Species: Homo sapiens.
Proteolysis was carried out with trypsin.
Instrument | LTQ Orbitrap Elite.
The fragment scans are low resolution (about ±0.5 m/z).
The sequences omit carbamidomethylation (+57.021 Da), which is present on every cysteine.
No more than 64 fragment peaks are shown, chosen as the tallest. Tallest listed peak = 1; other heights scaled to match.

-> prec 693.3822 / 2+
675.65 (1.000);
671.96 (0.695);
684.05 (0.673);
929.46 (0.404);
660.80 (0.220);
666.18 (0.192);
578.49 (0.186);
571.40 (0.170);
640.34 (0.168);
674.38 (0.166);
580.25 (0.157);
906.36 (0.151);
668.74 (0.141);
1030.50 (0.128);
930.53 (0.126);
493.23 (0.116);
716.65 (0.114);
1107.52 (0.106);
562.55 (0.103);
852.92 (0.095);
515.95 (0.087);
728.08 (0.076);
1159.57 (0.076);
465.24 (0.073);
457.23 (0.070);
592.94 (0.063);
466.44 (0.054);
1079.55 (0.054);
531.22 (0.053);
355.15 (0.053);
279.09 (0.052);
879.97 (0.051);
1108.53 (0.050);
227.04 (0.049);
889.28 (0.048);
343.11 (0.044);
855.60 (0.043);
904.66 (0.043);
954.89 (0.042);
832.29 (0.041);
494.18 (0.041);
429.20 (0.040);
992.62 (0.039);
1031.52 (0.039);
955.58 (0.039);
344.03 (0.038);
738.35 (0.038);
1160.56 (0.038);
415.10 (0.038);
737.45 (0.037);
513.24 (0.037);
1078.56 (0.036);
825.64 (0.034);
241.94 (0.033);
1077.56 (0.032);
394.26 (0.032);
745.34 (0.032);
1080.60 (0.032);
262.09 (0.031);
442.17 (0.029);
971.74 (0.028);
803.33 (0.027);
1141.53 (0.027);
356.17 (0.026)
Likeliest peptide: LLETPSTLHDQK(+4.03) [confident]
Elemental formula: C60H96[2H]4N16O21 | Precursor mass error: -0.1 ppm | Intensity explained: 38% | Bond coverage: 7 of 11 | From protein: Exocyst complex component 2 (EXOC2, Q96KP1) | Residues: 343-354 | Stretches of unproven order: P5-S6, T7-L8, Q11-K12
Fragment ions:
- 227.04: b2
- 262.09: y2-NH3
- 279.09: y2
- 356.17: b3
- 394.26: y3
- 429.20: a4
- 457.23: b4
- 465.24: y8++
- 513.24: y4-H2O
- 515.95: y9++
- 531.22: y4
- 571.40: y10-H2O++
- 580.25: y10++
- 684.05: prec-H2O++
- 745.34: y6
- 929.46: y8
- 930.53: y8 isotope
- 992.62: b9
- 1030.50: y9
- 1031.52: y9 isotope
- 1079.55: a10
- 1107.52: b10
- 1108.53: b10 isotope
- 1141.53: y10-H2O
- 1159.57: y10
- 1160.56: y10 isotope